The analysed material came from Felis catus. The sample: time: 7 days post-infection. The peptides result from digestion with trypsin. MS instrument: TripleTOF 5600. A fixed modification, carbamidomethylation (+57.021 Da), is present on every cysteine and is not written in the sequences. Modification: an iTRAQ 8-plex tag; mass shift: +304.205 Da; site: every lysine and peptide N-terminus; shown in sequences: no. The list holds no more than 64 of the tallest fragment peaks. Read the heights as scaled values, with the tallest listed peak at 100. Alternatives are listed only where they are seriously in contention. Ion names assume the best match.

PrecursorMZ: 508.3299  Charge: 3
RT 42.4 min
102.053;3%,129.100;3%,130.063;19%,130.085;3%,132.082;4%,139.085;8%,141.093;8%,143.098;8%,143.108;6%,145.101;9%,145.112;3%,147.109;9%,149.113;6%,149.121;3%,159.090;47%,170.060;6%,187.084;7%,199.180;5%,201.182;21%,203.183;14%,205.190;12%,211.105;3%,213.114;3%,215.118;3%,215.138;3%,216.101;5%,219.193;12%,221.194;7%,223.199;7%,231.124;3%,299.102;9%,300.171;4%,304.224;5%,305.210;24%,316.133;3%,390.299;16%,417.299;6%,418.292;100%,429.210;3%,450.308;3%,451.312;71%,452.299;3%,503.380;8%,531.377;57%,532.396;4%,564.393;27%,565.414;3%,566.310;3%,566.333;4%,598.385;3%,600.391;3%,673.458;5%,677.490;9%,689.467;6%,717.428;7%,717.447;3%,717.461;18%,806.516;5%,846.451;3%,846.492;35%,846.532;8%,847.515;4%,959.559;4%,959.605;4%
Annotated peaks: y1 +K at 451.312 | y2 +I at 564.393 | y3 +L at 677.490 | y4 +E at 806.516 | b1 +I at 418.292 | b2 +I at 531.377 | b3 +W at 717.461 | b4 +E at 846.492 | b5 +L at 959.559 | a1 at 390.299 | a2 at 503.380 | a3 at 689.467 | IWE internal at 429.210 | imm. E at 102.053 | imm. W at 159.090 | intact tag at 305.210
Candidate: IIWELIK [almost certain, 99%]
Theoretical neutral mass: 1521.9744 Da; Error: -4.3 ppm; Bond coverage: 6 of 6; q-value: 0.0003; Stretches of unproven order: none